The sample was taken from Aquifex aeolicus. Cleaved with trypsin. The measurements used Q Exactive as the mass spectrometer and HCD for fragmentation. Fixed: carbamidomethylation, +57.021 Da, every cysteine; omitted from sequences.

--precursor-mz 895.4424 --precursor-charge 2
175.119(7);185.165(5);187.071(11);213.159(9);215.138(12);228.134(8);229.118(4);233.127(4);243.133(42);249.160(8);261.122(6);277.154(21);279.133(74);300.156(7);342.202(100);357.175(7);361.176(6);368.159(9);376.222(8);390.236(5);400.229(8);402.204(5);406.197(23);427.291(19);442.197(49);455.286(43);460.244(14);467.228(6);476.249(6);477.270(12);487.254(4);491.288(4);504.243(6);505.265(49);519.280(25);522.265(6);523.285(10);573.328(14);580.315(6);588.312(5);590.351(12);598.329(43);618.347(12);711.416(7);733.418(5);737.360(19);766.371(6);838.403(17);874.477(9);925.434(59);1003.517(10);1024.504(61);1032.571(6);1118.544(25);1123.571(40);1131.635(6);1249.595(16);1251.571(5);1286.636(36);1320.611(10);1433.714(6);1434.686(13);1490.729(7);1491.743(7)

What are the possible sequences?
GELGFYVVSTGGTSPYR (confidence 99%)

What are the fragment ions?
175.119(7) y1;185.165(5) unknown;187.071(11) b2;213.159(9) unknown;215.138(12) unknown;228.134(8) unknown;229.118(4) unknown;233.127(4) unknown;243.133(42) unknown;249.160(8) unknown;261.122(6) unknown;277.154(21) unknown;279.133(74) unknown;300.156(7) b3;342.202(100) unknown;357.175(7) b4;361.176(6) unknown;368.159(9) internal GFY;376.222(8) unknown;390.236(5) unknown;400.229(8) unknown;402.204(5) unknown;406.197(23) unknown;427.291(19) unknown;442.197(49) unknown;455.286(43) unknown;460.244(14) unknown;467.228(6) internal GFYV;476.249(6) a5;477.270(12) unknown;487.254(4) unknown;491.288(4) unknown;504.243(6) b5;505.265(49) unknown;519.280(25) unknown;522.265(6) y4;523.285(10) unknown;573.328(14) unknown;580.315(6) unknown;588.312(5) unknown;590.351(12) unknown;598.329(43) unknown;618.347(12) unknown;711.416(7) unknown;733.418(5) unknown;737.360(19) y7;766.371(6) b7;838.403(17) y8;874.477(9) unknown;925.434(59) y9;1003.517(10) unknown;1024.504(61) y10;1032.571(6) unknown;1118.544(25) unknown;1123.571(40) y11;1131.635(6) unknown;1249.595(16) unknown;1251.571(5) unknown;1286.636(36) y12;1320.611(10) unknown;1433.714(6) y13;1434.686(13) b15-H2O;1490.729(7) y14;1491.743(7) y14 isotope

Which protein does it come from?
NADH-quinone oxidoreductase subunit C/D 1 (nuoC1, O66826), residues 535 to 551.

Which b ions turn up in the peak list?
b2, b3, b4, b5 and b7.